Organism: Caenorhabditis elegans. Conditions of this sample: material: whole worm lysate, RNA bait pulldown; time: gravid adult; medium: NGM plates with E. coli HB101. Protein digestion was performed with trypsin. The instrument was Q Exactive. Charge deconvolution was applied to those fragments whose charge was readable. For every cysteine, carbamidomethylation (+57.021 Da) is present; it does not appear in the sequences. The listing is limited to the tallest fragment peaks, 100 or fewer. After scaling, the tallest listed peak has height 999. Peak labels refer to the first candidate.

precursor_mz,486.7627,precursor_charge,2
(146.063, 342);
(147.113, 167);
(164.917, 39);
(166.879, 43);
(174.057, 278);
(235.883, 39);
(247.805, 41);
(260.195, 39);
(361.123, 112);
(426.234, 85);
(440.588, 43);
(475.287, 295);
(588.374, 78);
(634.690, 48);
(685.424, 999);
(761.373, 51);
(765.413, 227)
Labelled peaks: 147.113 [y1 +K]; 260.195 [y2 +I]; 475.287 [y4 +TN]; 588.374 [y5 +I]; 685.424 [y6 +P]; 174.057 [b1 +[Acetyl]-M]; 146.063 [a1]; 426.234 [int NPIT]
ID: [Acetyl]-MNPITNIK [99%]
Chemical formula: C42H73N11O13S
Species: Caenorhabditis elegans
Stretches of unproven order: T5-N6